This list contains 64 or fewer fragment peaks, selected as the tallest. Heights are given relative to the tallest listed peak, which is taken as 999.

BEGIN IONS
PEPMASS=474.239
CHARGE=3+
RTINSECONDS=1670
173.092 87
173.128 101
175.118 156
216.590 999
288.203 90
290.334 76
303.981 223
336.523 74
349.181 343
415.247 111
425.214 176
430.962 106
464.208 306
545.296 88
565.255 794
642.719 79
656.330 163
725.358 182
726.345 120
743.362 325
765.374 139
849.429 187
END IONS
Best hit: EREIQSITDSSR
Certainty: 99%
Other possibilities: none in contention
Formula: C56H97N19O24 | Calculated monoisotopic mass: 1419.6954 Da | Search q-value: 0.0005 | Protein's organism: Danio rerio
Peak labels: y1 175.118; y3 349.181; y4 464.208; y5 565.255; y7 765.374; b5 656.330; b6 743.362; b6-H2O 725.358; b6-NH3 726.345

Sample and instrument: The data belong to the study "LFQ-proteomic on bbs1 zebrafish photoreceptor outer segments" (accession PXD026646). Sample organism: Danio rerio. The sample: material: photoreceptor outer segments (retina); genotype: bbs1 knockout; time: adult, 5 months; extract: sucrose gradient enriched outer segments. Digest: trypsin. MS2 spectra: HCD, acquired on Q Exactive HF.